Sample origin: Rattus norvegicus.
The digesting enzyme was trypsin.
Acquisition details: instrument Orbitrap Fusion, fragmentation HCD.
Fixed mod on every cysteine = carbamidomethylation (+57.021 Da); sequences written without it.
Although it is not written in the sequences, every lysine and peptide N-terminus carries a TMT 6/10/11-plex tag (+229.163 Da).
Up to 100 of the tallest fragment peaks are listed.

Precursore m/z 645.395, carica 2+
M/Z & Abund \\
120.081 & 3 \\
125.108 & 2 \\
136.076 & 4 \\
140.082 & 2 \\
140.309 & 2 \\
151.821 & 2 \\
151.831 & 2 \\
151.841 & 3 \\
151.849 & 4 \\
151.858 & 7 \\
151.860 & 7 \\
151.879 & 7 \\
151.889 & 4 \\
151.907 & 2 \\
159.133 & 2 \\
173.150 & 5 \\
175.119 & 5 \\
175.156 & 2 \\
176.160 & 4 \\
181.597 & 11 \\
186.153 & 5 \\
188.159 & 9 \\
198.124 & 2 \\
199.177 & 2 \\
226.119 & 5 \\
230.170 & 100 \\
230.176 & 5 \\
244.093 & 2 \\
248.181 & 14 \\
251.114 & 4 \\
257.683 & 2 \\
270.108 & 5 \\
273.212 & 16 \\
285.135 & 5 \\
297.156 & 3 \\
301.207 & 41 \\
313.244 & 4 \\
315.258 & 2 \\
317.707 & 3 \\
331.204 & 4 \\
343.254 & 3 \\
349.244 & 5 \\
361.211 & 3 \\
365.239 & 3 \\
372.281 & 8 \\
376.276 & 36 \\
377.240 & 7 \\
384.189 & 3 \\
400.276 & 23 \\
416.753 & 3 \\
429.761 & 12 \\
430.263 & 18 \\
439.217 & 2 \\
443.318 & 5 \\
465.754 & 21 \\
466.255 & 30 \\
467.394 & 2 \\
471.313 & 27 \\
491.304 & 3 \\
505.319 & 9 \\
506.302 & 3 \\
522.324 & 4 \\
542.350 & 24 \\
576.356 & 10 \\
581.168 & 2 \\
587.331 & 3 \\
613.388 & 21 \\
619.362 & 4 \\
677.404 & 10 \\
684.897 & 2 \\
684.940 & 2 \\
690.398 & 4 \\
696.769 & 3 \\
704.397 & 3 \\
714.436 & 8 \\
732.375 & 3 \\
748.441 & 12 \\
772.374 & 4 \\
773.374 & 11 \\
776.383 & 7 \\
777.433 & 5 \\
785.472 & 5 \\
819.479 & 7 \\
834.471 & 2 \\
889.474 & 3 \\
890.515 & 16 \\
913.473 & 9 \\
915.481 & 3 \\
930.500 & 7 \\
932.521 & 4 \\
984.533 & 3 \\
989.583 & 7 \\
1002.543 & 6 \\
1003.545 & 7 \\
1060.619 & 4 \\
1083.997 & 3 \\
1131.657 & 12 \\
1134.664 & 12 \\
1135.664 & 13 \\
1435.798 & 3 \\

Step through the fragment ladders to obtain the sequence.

The precursor ion at m/z 645.395 carries charge 2+, so its neutral mass is 1288.775 Da.

y series, reading in from the C-terminus, initial value water plus a proton (19.018):
y1 376.276: +357.258 = K(+229.16)
y2 505.319: +129.043 = E
y3 576.356: +71.037 = A
y4 677.404: +101.048 = T
y5 748.441: +71.037 = A
y6 819.479: +71.038 = A
y7 890.515: +71.036 = A
y8 989.583: +99.068 = V
The whole peptide (MH+) lies 300.20 above the last y ion, matching A with the terminal +229.16

b ions: N-terminus first, starting mass one proton (1.007):
b1 301.207: +300.200 = A with the terminal +229.16
b2 400.276: +99.069 = V
b3 471.313: +71.037 = A
b4 542.350: +71.037 = A
b5 613.388: +71.038 = A
b6 714.436: +101.048 = T
b7 785.472: +71.036 = A
Taking water and the last b ion from MH+ leaves 486.30 = perhaps E + K(+229.16) (order unknown)

Sequence matched: AVAAATAEK (theoretical mass 1288.776 Da).

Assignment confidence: near certain, 99%
Fragment assignments: 230.170 -> whole tag, 301.207 -> b1, 376.276 -> y1, 471.313 -> b3, 542.350 -> b4, 400.276 -> b2, 613.388 -> b5, 273.212 -> a1, 890.515 -> y7, 748.441 -> y5, 677.404 -> y4, 576.356 -> y3, 505.319 -> y2, 372.281 -> a2, 714.436 -> b6, 989.583 -> y8, 819.479 -> y6, 443.318 -> a3, 785.472 -> b7